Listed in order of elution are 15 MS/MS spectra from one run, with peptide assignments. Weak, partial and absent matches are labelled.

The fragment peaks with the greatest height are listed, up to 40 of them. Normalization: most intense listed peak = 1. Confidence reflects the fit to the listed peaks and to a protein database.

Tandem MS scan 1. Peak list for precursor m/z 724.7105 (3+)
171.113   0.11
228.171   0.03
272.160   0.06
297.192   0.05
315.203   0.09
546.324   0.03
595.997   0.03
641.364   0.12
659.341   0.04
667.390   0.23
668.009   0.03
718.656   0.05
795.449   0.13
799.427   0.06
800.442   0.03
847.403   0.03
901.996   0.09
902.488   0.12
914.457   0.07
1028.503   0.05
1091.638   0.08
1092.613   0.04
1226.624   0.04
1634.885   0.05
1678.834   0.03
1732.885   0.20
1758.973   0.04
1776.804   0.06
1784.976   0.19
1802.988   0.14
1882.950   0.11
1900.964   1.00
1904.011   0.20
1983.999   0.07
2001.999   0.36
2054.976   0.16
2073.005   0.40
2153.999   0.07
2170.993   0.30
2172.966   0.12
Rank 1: AVTPASSAKTS[+79.9663]PAKQPAQPVR
Confidence: 65%
Other candidates: AVTPASSAKT[+79.9663]SPAKQPAQPVR - 10%; AVTPASS[+79.9663]AKTSPAKQPAQPVR - 10%; AVTPAS[+79.9663]SAKTSPAKQPAQPVR - 5%
Localization is not certain.
Annotation (top candidate):
mz,ion
1900.964,y18+
2001.999,y19+
667.390,y6+
1732.885,y16+
1802.988,y18-H3PO4+
795.449,y7+
171.113,b2+
1882.950,y18-H2O+
901.996,y18-H3PO4++
1091.638,y10+
1983.999,y19-H2O+
272.160,b3+
297.192,internal PAK
1634.885,y16-H3PO4+
668.009,y19+++
546.324,y10++

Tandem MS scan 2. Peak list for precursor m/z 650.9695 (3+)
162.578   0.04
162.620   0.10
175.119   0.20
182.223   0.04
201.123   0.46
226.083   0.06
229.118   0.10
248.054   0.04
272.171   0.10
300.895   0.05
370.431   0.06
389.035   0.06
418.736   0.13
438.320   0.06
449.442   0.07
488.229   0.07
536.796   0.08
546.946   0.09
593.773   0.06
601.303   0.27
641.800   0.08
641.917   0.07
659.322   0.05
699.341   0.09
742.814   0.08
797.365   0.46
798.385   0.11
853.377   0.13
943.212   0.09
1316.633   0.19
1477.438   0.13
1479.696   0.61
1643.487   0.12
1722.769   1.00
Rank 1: DLENYDAERHEEFKR
Confidence: 90%
Monoisotopic mass: 1949.8868 Da
Error: -0.0 ppm
Share of listed intensity explained: 64%
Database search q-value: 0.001
Annotation:
mz,ion
1722.769,y13+
1479.696,y11+
201.123,a2+
797.365,y12++
601.303,y9++
175.119,y1+
1316.633,y10+
853.377,y13-NH3++
229.118,b2+

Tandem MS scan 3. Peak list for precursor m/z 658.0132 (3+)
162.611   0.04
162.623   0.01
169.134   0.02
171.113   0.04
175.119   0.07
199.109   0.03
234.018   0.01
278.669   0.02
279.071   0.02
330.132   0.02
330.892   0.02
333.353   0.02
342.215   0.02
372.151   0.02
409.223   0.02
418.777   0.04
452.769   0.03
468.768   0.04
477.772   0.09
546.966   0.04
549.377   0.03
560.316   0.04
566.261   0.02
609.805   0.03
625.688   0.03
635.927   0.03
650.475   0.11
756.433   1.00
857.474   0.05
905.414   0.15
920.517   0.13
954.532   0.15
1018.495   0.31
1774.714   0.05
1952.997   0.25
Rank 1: TSNS[+79.9663]PKPLLPTPVKQER
Confidence: 70%
Other candidates: TS[+79.9663]NSPKPLLPTPVKQER - 15%; T[+79.9663]SNSPKPLLPTPVKQER - 10%
Localization is not certain.
Annotation (top candidate):
mz,ion
756.433,y6+
1018.495,b9+
905.414,b8+
954.532,y8+
920.517,b9-H3PO4+
477.772,y8++
175.119,y1+
857.474,y7+
171.113,internal PT-CO
560.316,y4+
468.768,y8-H2O++
549.377,internal PKPLL
199.109,internal PT
372.151,b4-H3PO4+

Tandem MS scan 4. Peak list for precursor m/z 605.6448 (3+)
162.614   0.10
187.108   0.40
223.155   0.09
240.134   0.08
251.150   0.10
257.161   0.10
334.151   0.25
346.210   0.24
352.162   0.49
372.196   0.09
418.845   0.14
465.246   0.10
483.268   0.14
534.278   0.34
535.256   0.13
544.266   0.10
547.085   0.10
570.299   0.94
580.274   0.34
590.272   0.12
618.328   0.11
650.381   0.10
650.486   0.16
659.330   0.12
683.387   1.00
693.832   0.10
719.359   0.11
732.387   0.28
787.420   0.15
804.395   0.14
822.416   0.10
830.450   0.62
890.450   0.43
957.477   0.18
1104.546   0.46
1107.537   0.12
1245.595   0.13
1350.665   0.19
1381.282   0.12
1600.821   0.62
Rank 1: DVHLDKNYFLSHAQK
Confidence: 99%
Monoisotopic mass: 1813.9111 Da
Error: +0.8 ppm
Share of listed intensity explained: 69%
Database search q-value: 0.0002
Annotation:
mz,ion
683.387,y6+
570.299,y5+
1600.821,y13+
830.450,y7+
352.162,b3+
187.108,a2+
534.278,y13+++
580.274,b5+
732.387,y12++
334.151,b3-H2O+
346.210,y3+
1350.665,y11+
804.395,b7-H2O+
483.268,y4+
618.328,y10++
822.416,b7+
251.150,internal HL
257.161,y2-H2O+
465.246,b4+
223.155,internal HL-CO

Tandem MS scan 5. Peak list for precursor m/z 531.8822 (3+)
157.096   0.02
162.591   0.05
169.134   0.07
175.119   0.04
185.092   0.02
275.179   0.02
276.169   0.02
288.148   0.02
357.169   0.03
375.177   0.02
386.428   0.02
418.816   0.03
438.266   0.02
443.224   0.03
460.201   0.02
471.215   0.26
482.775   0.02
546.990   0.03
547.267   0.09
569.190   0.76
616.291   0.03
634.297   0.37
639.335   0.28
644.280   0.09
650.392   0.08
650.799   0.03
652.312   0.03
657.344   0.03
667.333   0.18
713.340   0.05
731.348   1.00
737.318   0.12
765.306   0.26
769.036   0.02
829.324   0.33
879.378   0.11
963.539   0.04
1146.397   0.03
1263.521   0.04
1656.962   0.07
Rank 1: RMS[+79.9663]GGPVPSAS[+79.9663]MTR
Confidence: 85%
Other candidates: RMS[+79.9663]GGPVPS[+79.9663]ASMTR - 10%
Localization is not certain.
Monoisotopic mass: 1592.6242 Da
Error: +0.4 ppm
Share of listed intensity explained: 73%
Annotation (top candidate):
mz,ion
731.348,y7-H3PO4+
569.190,b5+
634.297,y6-H3PO4+
829.324,y7+
471.215,b5-H3PO4+
765.306,b7+
667.333,b7-H3PO4+
737.318,a7+
547.267,y5-H3PO4+
175.119,y1+
357.169,b3-H3PO4+
276.169,y2+
157.096,internal PS-CO
288.148,b2+
185.092,internal PS

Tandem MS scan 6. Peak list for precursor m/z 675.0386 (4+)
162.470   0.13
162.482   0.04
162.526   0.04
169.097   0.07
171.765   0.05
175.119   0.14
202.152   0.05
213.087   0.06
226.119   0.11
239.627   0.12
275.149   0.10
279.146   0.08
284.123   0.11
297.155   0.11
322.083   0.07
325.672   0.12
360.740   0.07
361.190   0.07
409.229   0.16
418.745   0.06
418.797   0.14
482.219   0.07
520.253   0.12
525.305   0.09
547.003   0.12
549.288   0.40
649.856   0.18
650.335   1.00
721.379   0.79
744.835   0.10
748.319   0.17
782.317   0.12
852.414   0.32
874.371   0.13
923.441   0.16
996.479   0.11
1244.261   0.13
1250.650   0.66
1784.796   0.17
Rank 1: APQPGS[+79.9663]PNYC[+57.0215]KPDALAMATAS[+79.9663]PHR
Confidence: 90%
Other candidates: APQPGSPNY[+79.9663]C[+57.0215]KPDALAMATAS[+79.9663]PHR - 10%
Localization is not certain.
Monoisotopic mass: 2696.1278 Da
Error: -0.9 ppm
Share of listed intensity explained: 66%
Annotation (top candidate):
mz,ion
650.335,y6-H3PO4+
721.379,y7-H3PO4+
549.288,y5-H3PO4+
852.414,y8-H3PO4+
748.319,y6+
923.441,y9-H3PO4+
409.229,y3+
175.119,y1+
874.371,b16++
520.253,b6-H3PO4+
325.672,y6-H3PO4++
239.627,y4-H3PO4++
782.317,b14++
226.119,internal PQ
284.123,internal PDA
297.155,b3+
275.149,y5-H3PO4++
279.146,b3-H2O+
361.190,y7-H3PO4++
169.097,b2+
213.087,internal PD

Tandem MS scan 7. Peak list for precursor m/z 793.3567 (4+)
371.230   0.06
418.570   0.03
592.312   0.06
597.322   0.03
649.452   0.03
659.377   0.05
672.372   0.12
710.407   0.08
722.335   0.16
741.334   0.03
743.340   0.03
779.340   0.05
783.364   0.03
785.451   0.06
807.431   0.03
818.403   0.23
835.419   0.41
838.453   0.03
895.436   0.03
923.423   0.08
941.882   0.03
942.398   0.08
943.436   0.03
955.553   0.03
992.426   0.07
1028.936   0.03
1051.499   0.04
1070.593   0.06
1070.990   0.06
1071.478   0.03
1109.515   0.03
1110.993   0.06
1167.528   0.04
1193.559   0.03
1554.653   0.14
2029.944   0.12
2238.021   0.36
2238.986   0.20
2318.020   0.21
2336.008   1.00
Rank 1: KYSDVEIPPSATGYSYAEDSDSGARS[+79.9663]PLK
Confidence: 50%
Other candidates: KYSDVEIPPSATGYSYAEDSDS[+79.9663]GARSPLK - 5%
Localization is not certain.
Annotation (top candidate):
mz,ion
2336.008,y22+
835.419,b7+
2238.021,y22-H3PO4+
818.403,b7-NH3+
2318.020,y22-H2O+
722.335,b6+
992.426,y18++
1070.990,y21-H3PO4++
779.340,y22+++
941.882,y17++
943.436,y18-H3PO4++
895.436,y8+
Probably co-isolated: KIEPELQDDASVC[+57.0215]SHDSSTNGLISFYKK (4+), giving b3+ 371.230, b5+ 597.322, y5+ 672.372, b6+ 710.407, y6+ 785.451

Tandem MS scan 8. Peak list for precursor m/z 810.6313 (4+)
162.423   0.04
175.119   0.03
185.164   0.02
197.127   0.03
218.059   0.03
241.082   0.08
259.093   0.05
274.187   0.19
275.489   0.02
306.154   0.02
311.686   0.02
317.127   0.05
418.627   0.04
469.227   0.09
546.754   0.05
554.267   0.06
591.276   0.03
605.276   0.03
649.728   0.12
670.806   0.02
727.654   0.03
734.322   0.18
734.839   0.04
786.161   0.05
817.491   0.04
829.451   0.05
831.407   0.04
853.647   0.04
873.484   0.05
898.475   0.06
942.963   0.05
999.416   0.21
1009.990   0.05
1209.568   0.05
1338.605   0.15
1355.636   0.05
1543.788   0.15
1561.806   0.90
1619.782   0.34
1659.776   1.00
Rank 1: C[+57.0215]GVSSLHEEPLEEIPSALAHSS[+79.9663]PSKQDVR
Confidence: 85%
Monoisotopic mass: 3238.4966 Da
Error: -0.1 ppm
Share of listed intensity explained: 69%
Annotation:
mz,ion
1659.776,y15+
1561.806,y15-H3PO4+
999.416,b9+
274.187,y2+
734.322,b13++
1338.605,b12+
469.227,internal EEPL
241.082,internal EE-H2O
898.475,y8-H3PO4+
1209.568,b11+
829.451,y7+
317.127,b3+
259.093,internal EE
605.276,b11++
175.119,y1+
218.059,b2+

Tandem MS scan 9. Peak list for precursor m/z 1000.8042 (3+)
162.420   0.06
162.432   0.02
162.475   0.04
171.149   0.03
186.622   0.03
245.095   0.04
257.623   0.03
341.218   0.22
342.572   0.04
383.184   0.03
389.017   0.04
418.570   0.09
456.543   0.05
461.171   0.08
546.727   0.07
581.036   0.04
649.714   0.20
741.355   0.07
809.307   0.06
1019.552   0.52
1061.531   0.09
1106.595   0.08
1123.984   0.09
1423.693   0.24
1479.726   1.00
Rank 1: VVEEFEEKAPS[+79.9663]PVPM[+15.9949]ESPPNIQEPPK
Confidence: 60%
Annotation:
mz,ion
1479.726,y13+
1019.552,y9+
1423.693,b13-H3PO4+
341.218,y3+
1061.531,b9+
461.171,internal PM[+15.9949]ES
1106.595,y10+
245.095,internal PM[+15.9949]
171.149,a2+

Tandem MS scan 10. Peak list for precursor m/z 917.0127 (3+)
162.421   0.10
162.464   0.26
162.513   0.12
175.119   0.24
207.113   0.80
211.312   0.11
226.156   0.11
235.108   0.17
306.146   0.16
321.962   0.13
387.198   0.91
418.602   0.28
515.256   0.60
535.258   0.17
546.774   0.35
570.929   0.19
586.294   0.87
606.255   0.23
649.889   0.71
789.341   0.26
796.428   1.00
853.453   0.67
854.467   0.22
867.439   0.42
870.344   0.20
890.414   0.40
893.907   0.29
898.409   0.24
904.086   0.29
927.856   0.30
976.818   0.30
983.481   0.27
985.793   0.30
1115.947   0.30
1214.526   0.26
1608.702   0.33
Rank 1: AYATQMMPHS[+79.9663]DDS[+79.9663]GDEGPLAQPDR
Confidence: 80%
Annotation:
mz,ion
796.428,y7+
387.198,y3+
586.294,y5+
207.113,a2+
853.453,y8+
515.256,y4+
175.119,y1+
235.108,b2+
306.146,b3+

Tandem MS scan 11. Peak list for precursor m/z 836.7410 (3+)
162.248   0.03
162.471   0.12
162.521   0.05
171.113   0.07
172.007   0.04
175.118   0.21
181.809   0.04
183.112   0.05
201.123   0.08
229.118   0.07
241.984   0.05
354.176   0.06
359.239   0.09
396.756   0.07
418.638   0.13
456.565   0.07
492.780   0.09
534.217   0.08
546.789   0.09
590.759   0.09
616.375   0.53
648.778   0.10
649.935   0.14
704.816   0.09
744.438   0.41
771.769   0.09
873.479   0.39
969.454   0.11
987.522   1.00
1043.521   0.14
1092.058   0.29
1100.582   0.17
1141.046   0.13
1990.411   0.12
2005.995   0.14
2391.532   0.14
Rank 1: LDPTQS[+79.9663]SSRENLLNEQGSIALR
Confidence: 30%
Other candidates: LDPTQSSS[+79.9663]RENLLNEQGSIALR - 20%; LDPTQSS[+79.9663]SRENLLNEQGSIALR - 20%; LDPT[+79.9663]QSSSRENLLNEQGSIALR - 15%
Localization is not certain.
Annotation (top candidate):
mz,ion
987.522,y9+
616.375,y6+
744.438,y7+
873.479,y8+
175.118,y1+
359.239,y3+
704.816,b12++
201.123,a2+
229.118,b2+

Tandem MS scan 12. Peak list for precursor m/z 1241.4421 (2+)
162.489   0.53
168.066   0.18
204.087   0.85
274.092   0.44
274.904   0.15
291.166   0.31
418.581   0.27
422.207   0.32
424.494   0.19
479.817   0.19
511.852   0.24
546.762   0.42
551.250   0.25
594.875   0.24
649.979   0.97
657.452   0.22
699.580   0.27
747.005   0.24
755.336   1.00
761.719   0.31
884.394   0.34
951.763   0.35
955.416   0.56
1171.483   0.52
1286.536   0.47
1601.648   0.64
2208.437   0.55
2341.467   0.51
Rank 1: SSC[+57.0215]SEYS[+79.9663]PSMDSEAEGFEMGSK
Confidence: 35%
Other candidates: S[+79.9663]SC[+57.0215]SEYSPSMDSEAEGFEMGSK - 20%; SSC[+57.0215]S[+79.9663]EYSPSMDSEAEGFEMGSK - 15%; SS[+79.9663]C[+57.0215]SEYSPSMDSEAEGFEMGSK - 10%
Localization is not certain.
Annotation (top candidate):
mz,ion
755.336,y7+
1601.648,y15+
955.416,y9+
1171.483,y11+
1286.536,y12+
884.394,y8+
422.207,y4+
291.166,y3+
551.250,y5+

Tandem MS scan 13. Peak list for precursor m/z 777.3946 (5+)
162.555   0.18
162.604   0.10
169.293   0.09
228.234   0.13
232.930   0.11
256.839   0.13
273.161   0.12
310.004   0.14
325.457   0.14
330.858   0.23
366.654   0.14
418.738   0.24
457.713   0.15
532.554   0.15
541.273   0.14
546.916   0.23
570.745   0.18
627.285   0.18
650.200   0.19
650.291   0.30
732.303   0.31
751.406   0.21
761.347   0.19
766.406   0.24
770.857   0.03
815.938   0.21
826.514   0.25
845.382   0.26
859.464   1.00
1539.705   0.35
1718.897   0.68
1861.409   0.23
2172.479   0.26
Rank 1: KVHEEEMQELQASLQASQVSVEM[+15.9949]DVSKPDLAVALK
Confidence: 60%
Annotation:
mz,ion
859.464,y16++
1539.705,b13+
826.514,y8+
766.406,y14++
815.938,y15++
761.347,b13-H2O++
627.285,b10++
570.745,b9++

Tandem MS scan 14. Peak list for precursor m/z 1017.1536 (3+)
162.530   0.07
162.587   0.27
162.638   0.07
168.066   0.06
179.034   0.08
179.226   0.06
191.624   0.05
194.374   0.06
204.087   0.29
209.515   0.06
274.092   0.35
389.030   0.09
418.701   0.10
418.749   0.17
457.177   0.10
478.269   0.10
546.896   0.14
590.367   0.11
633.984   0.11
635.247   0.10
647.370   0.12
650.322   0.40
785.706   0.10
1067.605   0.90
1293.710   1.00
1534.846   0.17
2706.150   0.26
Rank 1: DDLS[+79.9663]DRSDDGFVLAGLPEPPKPVAPSFK
Confidence: 35%
Other candidates: DDLSDRS[+79.9663]DDGFVLAGLPEPPKPVAPSFK - 20%
Localization is not certain.
Annotation (top candidate):
mz,ion
1293.710,y12+
1067.605,y10+
1534.846,y15+
647.370,y12++
478.269,y4+

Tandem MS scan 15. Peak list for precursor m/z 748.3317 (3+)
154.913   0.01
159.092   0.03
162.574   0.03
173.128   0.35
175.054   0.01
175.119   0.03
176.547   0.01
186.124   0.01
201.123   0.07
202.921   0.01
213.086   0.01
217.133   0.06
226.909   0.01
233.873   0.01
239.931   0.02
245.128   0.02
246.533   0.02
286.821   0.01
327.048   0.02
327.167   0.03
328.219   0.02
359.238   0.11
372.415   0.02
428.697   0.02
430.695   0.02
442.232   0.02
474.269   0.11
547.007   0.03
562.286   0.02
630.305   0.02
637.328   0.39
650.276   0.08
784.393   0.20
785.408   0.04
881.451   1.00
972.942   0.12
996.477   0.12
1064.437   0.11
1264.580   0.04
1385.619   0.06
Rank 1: SLGS[+79.9663]PSHLSWDDPFYDIAR
Confidence: 55%
Other candidates: SLGSPSHLS[+79.9663]WDDPFYDIAR - 35%; SLGSPS[+79.9663]HLSWDDPFYDIAR - 10%
Localization is not certain.
Annotation (top candidate):
mz,ion
881.451,y7+
637.328,y5+
173.128,a2+
784.393,y6+
972.942,y17-H3PO4++
996.477,y8+
359.238,y3+
474.269,y4+
201.123,b2+
217.133,internal PF-CO
175.119,y1+
159.092,immonium W
327.167,b4-H3PO4+
245.128,internal PF
213.086,internal DP

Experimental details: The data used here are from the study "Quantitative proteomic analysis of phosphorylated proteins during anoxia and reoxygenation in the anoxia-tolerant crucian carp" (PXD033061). The material is from Carassius carassius. Sample conditions: material: brain; extract: phosphopeptides (TiO2 enrichment). Protease used: trypsin. Source instrument: Q Exactive.